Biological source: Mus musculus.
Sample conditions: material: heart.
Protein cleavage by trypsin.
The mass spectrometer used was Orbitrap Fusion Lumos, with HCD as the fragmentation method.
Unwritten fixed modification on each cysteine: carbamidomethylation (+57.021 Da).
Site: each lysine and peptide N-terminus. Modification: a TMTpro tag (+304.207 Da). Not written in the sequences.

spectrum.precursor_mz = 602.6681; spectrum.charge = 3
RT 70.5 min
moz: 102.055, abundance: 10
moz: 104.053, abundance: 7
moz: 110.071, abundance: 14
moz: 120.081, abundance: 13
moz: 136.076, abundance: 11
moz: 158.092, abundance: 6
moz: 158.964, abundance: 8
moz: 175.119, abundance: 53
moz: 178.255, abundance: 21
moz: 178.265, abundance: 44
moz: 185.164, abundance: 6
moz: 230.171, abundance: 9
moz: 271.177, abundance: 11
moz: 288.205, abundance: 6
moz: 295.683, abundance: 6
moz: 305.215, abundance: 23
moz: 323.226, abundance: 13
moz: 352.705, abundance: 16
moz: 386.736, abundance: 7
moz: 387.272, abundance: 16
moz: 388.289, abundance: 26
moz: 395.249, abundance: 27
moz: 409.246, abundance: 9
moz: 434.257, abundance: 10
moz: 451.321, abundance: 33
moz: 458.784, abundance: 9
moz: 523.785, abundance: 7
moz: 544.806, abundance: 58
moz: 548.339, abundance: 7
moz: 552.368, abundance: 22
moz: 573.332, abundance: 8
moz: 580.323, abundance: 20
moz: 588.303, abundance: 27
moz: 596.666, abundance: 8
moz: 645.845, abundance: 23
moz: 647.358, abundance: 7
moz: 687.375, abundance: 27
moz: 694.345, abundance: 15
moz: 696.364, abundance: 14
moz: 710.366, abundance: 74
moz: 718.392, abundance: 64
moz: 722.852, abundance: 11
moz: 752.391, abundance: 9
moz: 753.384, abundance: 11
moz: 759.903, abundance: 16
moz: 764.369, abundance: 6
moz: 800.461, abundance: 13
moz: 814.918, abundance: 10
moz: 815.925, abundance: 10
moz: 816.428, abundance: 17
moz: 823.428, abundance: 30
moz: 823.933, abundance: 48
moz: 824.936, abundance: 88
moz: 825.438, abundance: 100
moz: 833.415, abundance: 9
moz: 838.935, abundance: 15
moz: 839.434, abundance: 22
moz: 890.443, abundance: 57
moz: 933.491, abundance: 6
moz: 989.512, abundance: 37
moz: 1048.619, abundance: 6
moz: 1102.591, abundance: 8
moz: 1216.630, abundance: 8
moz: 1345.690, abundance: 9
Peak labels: 102.055: imm(E); 104.053: imm(M); 158.092: y1-NH3; 175.119: y1; 271.177: y2-NH3; 288.205: y2; 295.683: b2++; 305.215: cleaved tag; 352.705: b3++; 387.272: y3; 409.246: b4++; 458.784: b5++; 544.806: b7++; 573.332: b2-NH3; 580.323: b8++; 596.666: p-H2O+++; 645.845: b9++; 647.358: y5; 687.375: b3-NH3; 710.366: b10++; 718.392: y6; 759.903: b11++; 800.461: b4-NH3; 833.415: y7; 890.443: y8; 989.512: y9; 1102.591: y10; 1216.630: y11; 1345.690: y12
Best hit: RENIVGDAMEVLR
Estimated confidence: high
Formula: C70[13C]7H133N21[15N]2O24S
Precursor mass error: +1.9 ppm
Intensity explained: 46%
Bonds covered: 12 of 12
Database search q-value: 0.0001
Protein's organism: Mus musculus